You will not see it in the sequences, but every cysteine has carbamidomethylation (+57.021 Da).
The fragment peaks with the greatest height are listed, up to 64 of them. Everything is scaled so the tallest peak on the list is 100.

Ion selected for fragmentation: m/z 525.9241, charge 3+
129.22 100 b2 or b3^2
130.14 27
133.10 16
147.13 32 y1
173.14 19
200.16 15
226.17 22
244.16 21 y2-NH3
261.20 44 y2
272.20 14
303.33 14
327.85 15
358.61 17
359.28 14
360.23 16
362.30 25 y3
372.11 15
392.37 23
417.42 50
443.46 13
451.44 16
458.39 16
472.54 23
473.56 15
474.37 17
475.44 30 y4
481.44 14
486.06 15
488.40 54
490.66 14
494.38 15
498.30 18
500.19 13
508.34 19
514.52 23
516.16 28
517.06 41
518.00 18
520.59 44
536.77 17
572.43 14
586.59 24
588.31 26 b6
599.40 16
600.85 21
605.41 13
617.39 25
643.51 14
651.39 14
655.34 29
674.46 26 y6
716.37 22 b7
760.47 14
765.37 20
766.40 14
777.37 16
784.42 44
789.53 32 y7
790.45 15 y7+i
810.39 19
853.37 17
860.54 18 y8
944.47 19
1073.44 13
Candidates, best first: {"AGKDSEQADAQLTNK": "near certain, 99%"}
Mods: none
Share of listed intensity explained: 27%
Protein: Uncharacterized protein (A0A913X7X5)
Location: 349-363

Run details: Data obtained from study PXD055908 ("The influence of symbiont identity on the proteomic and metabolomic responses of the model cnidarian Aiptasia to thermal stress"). The sample analysed here came from Exaiptasia diaphana. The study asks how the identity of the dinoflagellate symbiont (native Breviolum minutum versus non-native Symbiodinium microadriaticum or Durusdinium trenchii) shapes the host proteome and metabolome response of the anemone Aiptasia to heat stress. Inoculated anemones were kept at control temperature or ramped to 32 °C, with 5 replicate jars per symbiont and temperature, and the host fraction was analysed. Conditions of this sample: material: host tissue fraction (symbionts removed). Protease: trypsin. Mass spectrometer Orbitrap Fusion Lumos, fragmentation HCD. Fragment m/z values are accurate only to about 0.5.